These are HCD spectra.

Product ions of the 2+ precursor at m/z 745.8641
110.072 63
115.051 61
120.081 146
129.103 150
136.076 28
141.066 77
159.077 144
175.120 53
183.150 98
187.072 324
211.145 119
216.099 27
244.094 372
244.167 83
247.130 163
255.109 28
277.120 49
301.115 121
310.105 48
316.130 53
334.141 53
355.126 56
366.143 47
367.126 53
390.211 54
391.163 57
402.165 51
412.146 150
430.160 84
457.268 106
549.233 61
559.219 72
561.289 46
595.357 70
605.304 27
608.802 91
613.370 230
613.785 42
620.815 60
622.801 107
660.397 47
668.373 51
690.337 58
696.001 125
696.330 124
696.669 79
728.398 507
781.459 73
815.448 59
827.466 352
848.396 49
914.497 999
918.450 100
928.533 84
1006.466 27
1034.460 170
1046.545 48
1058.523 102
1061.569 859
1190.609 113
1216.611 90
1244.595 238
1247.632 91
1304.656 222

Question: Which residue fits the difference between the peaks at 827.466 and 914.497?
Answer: Here the gap is 87.031, a match for serine (S) with its residue mass of 87.032.

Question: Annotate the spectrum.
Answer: y2 = 247.130 | y4 = 457.268 | y5 = 613.370 | y6 = 728.398 | y7 = 827.466 | y8 = 914.497 | y9 = 1061.569 | y10 = 1190.609 | y11 = 1247.632 | y12 = 1304.656 | b2 = 187.072 | b3 = 244.094 | b4 = 301.115 | b5 = 430.160 | b10 = 1034.460 | b12 = 1244.595 | b12(2+) = 622.801 | y5-18 = 595.357 | b5-18 = 412.146 | b6-18 = 559.219 | a2 = 159.077 | a3 = 216.099 | a5 = 402.165 | a10 = 1006.466 | internal GG = 115.051 | internal PI-28 = 183.150 | internal PI = 211.145 | internal EF = 277.120 | internal GEF-18 = 316.130 | internal GEF = 334.141 | internal GGEF = 391.163 | imm F = 120.081

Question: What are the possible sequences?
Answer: GEGGEFSVDRPIID
Chance of being right: 99%

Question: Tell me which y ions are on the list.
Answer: y2, y4, y5, y6, y7, y8, y9, y10, y11 and y12.

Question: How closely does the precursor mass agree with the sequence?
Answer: The error is +5.9 ppm relative to the theoretical m/z of 745.8597.